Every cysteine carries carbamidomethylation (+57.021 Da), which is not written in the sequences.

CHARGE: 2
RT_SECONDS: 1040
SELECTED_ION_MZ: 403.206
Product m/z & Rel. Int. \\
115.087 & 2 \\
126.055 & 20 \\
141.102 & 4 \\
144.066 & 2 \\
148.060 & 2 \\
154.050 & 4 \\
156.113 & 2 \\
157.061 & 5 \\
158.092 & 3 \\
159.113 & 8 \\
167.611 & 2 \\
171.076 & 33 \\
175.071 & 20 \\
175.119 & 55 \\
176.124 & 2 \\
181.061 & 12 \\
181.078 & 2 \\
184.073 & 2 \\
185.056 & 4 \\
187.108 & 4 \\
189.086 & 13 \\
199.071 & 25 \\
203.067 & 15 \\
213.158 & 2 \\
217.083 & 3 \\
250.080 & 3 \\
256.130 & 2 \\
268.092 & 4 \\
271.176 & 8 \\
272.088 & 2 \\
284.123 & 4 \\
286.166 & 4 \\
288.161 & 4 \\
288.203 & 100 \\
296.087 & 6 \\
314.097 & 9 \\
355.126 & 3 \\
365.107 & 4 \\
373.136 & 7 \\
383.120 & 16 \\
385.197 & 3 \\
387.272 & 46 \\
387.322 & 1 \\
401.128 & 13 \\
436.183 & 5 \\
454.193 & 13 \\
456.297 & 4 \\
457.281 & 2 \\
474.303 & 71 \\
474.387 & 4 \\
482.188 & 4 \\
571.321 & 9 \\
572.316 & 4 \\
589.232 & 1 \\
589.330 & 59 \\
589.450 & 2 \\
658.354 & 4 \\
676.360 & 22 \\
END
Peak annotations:
y1-NH3 158.092
internal SV-CO 159.113
internal SD-CO 175.071
y1 175.119
y1 isotope 176.124
internal SD-H2O 185.056
internal SV 187.108
a2 189.086
b2-H2O 199.071
internal SD 203.067
internal VL 213.158
b2 217.083
y2-NH3 271.176
y5-H2O++ 286.166
y2 288.203
b3-H2O 314.097
y3 387.272
b4-H2O 401.128
y4-H2O 456.297
y4-NH3 457.281
y4 474.303
y5-H2O 571.321
y5 589.330
y6-H2O 658.354
y6 676.360
First choice: ESDSVLR
Match confidence: 99%
Chemical formula: C32H56N10O14 | Monoisotopic mass: 804.3977 Da | Bond coverage: 6 of 6 | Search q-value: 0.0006 | Measured neutral mass: 804.397 Da | Order taken from the database: none

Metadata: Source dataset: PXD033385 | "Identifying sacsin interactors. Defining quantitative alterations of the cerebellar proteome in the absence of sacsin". The study's record names Homo sapiens and Mus musculus. Recorded for this sample: strain: C57BL/6; material: cerebellum; genotype: wild type; extract: whole tissue lysate (8 M urea); method: Orbitrap Exploris 480. Peptides were produced with trypsin as the protease. Tandem mass spectra were obtained by HCD.